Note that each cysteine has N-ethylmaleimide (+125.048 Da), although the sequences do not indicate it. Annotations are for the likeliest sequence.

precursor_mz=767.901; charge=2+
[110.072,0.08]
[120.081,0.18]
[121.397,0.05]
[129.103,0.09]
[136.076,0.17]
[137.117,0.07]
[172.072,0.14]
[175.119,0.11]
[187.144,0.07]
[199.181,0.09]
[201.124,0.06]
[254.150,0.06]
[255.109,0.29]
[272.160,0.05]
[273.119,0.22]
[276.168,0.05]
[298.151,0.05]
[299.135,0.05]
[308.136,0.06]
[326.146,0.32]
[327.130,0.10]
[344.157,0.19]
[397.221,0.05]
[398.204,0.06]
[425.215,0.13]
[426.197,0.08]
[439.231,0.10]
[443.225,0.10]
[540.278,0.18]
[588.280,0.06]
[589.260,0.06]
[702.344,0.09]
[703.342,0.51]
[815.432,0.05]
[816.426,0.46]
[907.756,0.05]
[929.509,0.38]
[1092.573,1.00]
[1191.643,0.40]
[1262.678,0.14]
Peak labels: 136.08 is imm. Y | 172.07 is b2 | 175.12 is y1 | 254.15 is int TAV-H2O | 255.11 is b3-H2O | 272.16 is int TAV | 273.12 is b3 | 276.17 is y2 | 326.15 is b4-H2O | 327.13 is b4-NH3 | 344.16 is b4 | 425.22 is b5-H2O | 426.20 is b5-NH3 | 439.23 is y3 | 443.23 is b5 | 540.28 is y4 | 588.28 is b6-H2O | 589.26 is b6-NH3 | 702.34 is b7-NH3 | 703.34 is y5 | 815.43 is b8-NH3 | 816.43 is y6 | 929.51 is y7 | 1092.57 is y8 | 1191.64 is y9 | 1262.68 is y10
Possible sequences:
- GNTAVYLLYTYTR	99%
Molecular formula: C71H107N17O21; Matched intensity: 85%; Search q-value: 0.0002; From protein: Probable arginine--tRNA ligase, cytoplasmic (ArgRS, Q9VXN4); Residues: 534-546; Protein's organism: Drosophila melanogaster; Neutral mass: 1533.787 Da; Order not shown by the fragments: G1-N2

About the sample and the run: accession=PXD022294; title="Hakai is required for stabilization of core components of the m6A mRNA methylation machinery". The sample under study is from Drosophila melanogaster. The sample: strain: S2R+; material: cells; silac mix: Hakai knockdown (heavy) vs lacZ control knockdown (light), forward. The digest was prepared with trypsin. Mass spectrometer Q Exactive Plus, fragmentation HCD.